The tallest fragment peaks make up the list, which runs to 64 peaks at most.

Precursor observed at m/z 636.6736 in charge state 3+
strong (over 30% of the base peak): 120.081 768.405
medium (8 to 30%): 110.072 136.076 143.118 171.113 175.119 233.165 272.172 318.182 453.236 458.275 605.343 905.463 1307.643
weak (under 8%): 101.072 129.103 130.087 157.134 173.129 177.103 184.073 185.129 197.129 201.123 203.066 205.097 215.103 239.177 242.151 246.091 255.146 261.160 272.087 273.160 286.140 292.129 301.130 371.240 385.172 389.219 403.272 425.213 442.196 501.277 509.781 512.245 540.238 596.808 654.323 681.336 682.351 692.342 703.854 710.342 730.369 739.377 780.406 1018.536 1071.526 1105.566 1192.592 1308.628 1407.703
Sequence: LGFIAVDSSLHYFSVPR - almost certain, 99%
Explained intensity: 84%
Bond coverage: 14 of 16
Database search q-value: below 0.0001
Assignments: 175.119 [y1 +R]; 272.172 [y2 +P]; 371.240 [y3 +V]; 458.275 [y4 +S]; 605.343 [y5 +F]; 768.405 [y6 +Y]; 905.463 [y7 +H]; 453.236 [y7^2+]; 509.781 [y8^2+ +L]; 596.808 [y10^2+ +SS]; 1307.643 [y11 +D]; 654.323 [y11^2+]; 703.854 [y12^2+ +V]; 739.377 [y13^2+ +A]; 171.113 [b2 +LG]; 318.182 [b3 +F]; 255.146 [y2-NH3]; 730.369 [y13-H2O^2+]; 143.118 [a2]; 157.134 [int. IA-CO]; 173.129 [int. SL-CO]; 177.103 [int. GF-CO]; 185.129 [int. IA]; 197.129 [int. VP]; 201.123 [int. SL]; 203.066 [int. DS]; 205.097 [int. GF]; 215.103 [int. VD]; 233.165 [int. FI-CO]; 261.160 [int. FI]; 286.140 [int. AVD]; 301.130 [int. HY]; 389.219 [int. GFIA]; 425.213 [int. SSLH]; 110.072 [imm H]; 120.081 [imm F]; 136.076 [imm Y]

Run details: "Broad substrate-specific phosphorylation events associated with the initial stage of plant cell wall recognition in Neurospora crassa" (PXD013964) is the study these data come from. Sample origin: Neurospora crassa. Recorded for this sample: strain: FGSC 2489; genotype: wild type; medium: Vogel's salts, pre-grown on 2% sucrose; treatment: D-xylose; dose: 2 mM; time: 2 minute. Proteins were cut into peptides with trypsin. Data were collected on Q Exactive.